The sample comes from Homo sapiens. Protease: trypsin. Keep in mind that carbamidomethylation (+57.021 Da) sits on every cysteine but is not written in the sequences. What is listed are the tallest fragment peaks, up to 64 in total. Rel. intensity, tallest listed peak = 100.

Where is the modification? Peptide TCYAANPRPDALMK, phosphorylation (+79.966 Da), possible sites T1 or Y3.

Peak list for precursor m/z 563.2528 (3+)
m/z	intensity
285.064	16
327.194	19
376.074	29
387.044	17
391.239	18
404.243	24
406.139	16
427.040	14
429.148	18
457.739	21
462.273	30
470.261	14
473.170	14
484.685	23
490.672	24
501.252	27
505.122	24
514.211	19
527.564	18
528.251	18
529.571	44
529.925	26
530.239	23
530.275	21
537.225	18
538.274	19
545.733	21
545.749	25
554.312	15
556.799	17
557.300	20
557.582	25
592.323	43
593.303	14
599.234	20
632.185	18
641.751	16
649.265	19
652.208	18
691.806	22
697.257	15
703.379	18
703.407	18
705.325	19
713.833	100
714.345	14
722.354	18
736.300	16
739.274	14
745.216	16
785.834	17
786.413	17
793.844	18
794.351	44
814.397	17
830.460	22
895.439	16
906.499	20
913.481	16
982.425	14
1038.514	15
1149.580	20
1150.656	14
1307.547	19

Localization to Y3 is in line with y12^2 at 713.833 and y13^2 at 793.844; localization to T1 is not. The modified site is Y3, giving TCY(ph)AANPRPDALMK.

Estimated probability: 99%
What each peak is:
* 391.239 = y3
* 462.273 = y4
* 505.122 = b3
* 528.251 = PDALM internal
* 529.571 = y13^3
* 556.799 = y10^2
* 557.300 = y10^2 M+1
* 557.582 = parent-NH3^3
* 592.323 = y11^2
* 649.265 = b11^2
* 705.325 = y12-NH3^2
* 713.833 = y12^2
* 793.844 = y13^2
* 830.460 = y7